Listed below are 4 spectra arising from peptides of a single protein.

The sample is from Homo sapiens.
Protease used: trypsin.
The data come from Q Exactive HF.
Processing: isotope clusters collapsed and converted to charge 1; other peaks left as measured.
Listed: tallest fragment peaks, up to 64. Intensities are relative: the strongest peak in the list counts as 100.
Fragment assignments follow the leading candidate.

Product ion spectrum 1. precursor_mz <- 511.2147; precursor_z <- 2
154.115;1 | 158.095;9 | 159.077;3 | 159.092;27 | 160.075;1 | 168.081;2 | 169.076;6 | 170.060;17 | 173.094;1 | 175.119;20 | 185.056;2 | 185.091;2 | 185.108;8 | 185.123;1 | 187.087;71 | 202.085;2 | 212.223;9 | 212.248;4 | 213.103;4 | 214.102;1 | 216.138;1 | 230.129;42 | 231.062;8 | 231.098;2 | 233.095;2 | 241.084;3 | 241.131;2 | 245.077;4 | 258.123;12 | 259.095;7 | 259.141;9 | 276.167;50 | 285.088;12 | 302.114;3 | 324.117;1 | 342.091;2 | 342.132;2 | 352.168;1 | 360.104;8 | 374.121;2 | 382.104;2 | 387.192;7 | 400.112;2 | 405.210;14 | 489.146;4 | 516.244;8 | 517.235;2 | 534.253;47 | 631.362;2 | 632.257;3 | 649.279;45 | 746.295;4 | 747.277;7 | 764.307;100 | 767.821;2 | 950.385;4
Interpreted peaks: 159.092 = imm(W); 175.119 = y1; 230.129 = a2; 231.062 = internal DD; 231.098 = internal ET; 241.084 = internal EE-H2O; 245.077 = internal DE; 258.123 = b2; 259.095 = internal EE; 259.141 = y2-NH3; 276.167 = y2; 302.114 = internal WD; 342.091 = internal DDE-H2O; 360.104 = internal DDE; 374.121 = internal DEE; 405.210 = y3; 489.146 = internal DDEE; 516.244 = y4-H2O; 534.253 = y4; 632.257 = y5-NH3; 649.279 = y5; 746.295 = y6-H2O; 747.277 = y6-NH3; 764.307 = y6; 950.385 = y7
Likeliest peptide: AWDDEETR
Confidence: 0.99
Could also be: none

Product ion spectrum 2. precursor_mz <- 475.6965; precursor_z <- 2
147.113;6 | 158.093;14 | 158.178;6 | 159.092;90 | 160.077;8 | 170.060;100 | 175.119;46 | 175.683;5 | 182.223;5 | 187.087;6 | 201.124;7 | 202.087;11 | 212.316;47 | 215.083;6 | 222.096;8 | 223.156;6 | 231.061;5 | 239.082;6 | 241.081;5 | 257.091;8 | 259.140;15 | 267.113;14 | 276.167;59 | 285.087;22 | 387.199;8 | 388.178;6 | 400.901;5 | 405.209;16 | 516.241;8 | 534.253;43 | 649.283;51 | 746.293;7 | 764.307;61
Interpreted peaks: 158.093 = y1-NH3; 159.092 = imm(W); 175.119 = y1; 231.061 = internal DD; 259.140 = y2-NH3; 276.167 = y2; 387.199 = y3-H2O; 405.209 = y3; 516.241 = y4-H2O; 534.253 = y4; 649.283 = y5; 746.293 = y6-H2O; 764.307 = y6
Likeliest peptide: WDDEETR
Confidence: 0.99
Could also be: none

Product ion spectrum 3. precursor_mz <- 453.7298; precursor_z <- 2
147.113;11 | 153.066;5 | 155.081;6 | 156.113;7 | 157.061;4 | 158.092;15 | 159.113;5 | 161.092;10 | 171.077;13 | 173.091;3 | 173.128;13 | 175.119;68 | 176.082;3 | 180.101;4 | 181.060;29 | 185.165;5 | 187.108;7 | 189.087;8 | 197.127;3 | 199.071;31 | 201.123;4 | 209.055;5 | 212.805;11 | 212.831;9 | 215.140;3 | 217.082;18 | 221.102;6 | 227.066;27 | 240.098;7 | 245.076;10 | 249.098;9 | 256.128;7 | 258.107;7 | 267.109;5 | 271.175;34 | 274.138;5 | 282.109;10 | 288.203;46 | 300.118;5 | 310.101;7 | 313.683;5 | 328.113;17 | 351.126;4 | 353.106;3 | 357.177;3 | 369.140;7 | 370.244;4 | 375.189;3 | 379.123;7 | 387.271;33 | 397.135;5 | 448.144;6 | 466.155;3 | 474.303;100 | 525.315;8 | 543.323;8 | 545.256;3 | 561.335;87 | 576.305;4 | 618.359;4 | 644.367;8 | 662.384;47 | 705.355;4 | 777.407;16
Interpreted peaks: 158.092 = y1-NH3; 159.113 = internal SV-CO; 161.092 = internal TS-CO; 171.077 = internal TS-H2O; 175.119 = y1; 187.108 = internal SV; 189.087 = internal TS; 217.082 = a2; 227.066 = b2-H2O; 245.076 = b2; 256.128 = internal SSV-H2O; 271.175 = y2-NH3; 274.138 = internal SSV; 288.203 = y2; 328.113 = b3-H2O; 370.244 = y3-NH3; 375.189 = internal TSSV; 387.271 = y3; 474.303 = y4; 543.323 = y5-H2O; 561.335 = y5; 644.367 = y6-H2O; 662.384 = y6; 777.407 = y7
Likeliest peptide: EDTSSVLR
Confidence: 0.99
Could also be: none

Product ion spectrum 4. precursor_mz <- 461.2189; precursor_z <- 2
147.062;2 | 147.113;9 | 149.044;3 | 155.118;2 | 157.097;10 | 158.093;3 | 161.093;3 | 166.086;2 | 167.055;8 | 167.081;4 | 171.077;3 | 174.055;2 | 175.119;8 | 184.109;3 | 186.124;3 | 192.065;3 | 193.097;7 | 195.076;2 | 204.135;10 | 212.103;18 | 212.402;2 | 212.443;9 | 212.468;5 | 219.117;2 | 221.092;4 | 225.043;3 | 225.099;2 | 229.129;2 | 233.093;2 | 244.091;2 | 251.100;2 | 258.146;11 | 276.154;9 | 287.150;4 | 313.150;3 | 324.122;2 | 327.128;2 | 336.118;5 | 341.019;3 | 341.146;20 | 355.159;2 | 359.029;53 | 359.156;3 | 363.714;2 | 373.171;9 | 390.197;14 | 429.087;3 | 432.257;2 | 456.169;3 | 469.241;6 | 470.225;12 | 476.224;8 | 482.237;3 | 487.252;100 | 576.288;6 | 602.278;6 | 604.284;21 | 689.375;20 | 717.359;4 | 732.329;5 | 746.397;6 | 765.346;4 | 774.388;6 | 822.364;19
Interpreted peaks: 147.113 = y1; 157.097 = b2; 184.109 = internal PN-CO; 193.097 = internal GY-CO; 212.103 = internal PN; 221.092 = internal GY; 244.091 = internal NE; 258.146 = y2-H2O; 276.154 = y2; 327.128 = internal DPN; 336.118 = internal GYD; 341.146 = internal PNE; 373.171 = y3-NH3; 390.197 = y3; 469.241 = y4-H2O; 470.225 = y4-NH3; 487.252 = y4; 602.278 = y5; 765.346 = y6; 822.364 = y7
Likeliest peptide: VGYDPNEK
Confidence: 0.99
Could also be: none

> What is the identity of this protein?
Propionyl-CoA carboxylase alpha chain, mitochondrial (PCCA, P05165).

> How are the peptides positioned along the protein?
VGYDPNEK (54-61), AWDDEETR (232-239), WDDEETR (233-239), EDTSSVLR (656-663).

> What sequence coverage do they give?
They cover 24 of 728 residues (3%).